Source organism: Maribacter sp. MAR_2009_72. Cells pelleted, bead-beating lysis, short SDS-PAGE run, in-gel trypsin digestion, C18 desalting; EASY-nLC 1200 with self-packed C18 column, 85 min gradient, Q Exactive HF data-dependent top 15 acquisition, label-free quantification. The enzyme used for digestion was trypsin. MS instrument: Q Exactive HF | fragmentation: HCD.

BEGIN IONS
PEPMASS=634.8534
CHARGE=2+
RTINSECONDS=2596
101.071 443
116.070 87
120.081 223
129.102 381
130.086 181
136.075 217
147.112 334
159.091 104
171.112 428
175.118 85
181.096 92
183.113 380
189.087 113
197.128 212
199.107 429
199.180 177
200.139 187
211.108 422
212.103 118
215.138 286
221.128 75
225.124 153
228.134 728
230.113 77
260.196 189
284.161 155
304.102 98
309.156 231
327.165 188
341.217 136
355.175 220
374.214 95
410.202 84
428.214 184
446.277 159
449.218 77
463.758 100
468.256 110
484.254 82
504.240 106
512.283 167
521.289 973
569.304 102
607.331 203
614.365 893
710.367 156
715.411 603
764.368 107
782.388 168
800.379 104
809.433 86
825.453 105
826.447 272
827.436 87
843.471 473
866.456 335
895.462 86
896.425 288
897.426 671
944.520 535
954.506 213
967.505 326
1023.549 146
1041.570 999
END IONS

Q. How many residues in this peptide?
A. It has 11 residues.

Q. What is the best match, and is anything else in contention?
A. INPTQTPAWIK
Estimated confidence: almost certain, 99%

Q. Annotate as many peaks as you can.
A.
- Imm-Q, 101.071
- y1-H2O, 129.102
- y1-NH3, 130.086
- y1, 147.112
- Imm-W, 159.091
- int PT-CO, 171.112
- int PT-H2O, 181.096
- int PT, 199.107
- a2, 200.139
- b2-NH3, 211.108
- int NP, 212.103
- b2, 228.134
- int TQ, 230.113
- y2, 260.196
- int PTQ-H2O, 309.156
- int PTQ, 327.165
- int PAW, 355.175
- int PTQT, 428.214
- y3, 446.277
- y8-H2O++, 463.758
- int PAWI, 468.256
- y9-H2O++, 512.283
- y9++, 521.289
- y10-H2O++, 569.304
- y5, 614.365
- y6, 715.411
- y7-H2O, 825.453
- y7-NH3, 826.447
- y7, 843.471
- y8, 944.520
- y9, 1041.570